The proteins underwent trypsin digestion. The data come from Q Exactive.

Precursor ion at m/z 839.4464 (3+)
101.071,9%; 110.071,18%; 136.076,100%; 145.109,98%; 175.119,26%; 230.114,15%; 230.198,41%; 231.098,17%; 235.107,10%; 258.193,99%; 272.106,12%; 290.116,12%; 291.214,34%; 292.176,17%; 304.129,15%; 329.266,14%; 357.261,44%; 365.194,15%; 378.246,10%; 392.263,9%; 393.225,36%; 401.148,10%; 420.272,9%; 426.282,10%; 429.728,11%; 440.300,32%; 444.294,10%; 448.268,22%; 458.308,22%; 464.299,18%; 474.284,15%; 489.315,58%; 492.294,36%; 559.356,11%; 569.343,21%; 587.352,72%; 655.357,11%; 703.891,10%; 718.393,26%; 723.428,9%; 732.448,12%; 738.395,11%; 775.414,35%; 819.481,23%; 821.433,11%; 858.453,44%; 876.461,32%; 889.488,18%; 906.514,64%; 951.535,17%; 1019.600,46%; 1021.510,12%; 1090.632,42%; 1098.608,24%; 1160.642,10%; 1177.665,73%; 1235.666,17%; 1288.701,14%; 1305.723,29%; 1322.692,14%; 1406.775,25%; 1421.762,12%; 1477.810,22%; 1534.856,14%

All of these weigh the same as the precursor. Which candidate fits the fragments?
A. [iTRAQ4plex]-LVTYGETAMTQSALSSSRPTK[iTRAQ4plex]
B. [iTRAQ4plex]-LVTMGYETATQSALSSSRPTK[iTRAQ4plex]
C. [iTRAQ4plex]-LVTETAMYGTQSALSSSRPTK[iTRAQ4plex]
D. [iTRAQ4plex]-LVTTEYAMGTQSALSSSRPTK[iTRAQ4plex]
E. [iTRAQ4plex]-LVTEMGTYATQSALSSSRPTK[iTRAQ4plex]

The answer is E. Counting the matched b and y ions gives 15 for A, 16 for B, 16 for C, 16 for D and 20 for E.

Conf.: high, 99%
Interpreted peaks: imm Y 136.08 | b1 258.19 | tag ion 145.11 | y10 1177.67 | b4 587.35 | y7 906.51 | y3 489.32 | y8 1019.60 | b2 357.26 | b7-H2O 858.45 | y9 1090.63 | a1 230.20 | b6 775.41 | y1 291.21 | b3-H2O 440.30 | b7 876.46 | y11 1305.72 | b5 718.39 | y12 1406.78 | y6 819.48 | y13 1477.81 | b3 458.31 | b4-H2O 569.34 | y7-NH3 889.49 | int. TE 231.10 | int. TQ 230.11 | y11-NH3 1288.70 | a2 329.27 | y5 732.45 | int. MGT 290.12 | int. MGT-H2O 272.11 | b8-H2O 1021.51 | a4 559.36 | y10-NH3 1160.64 | y12(2+) 703.89 | int. YA 235.11 | imm Q 101.07 | y2 392.26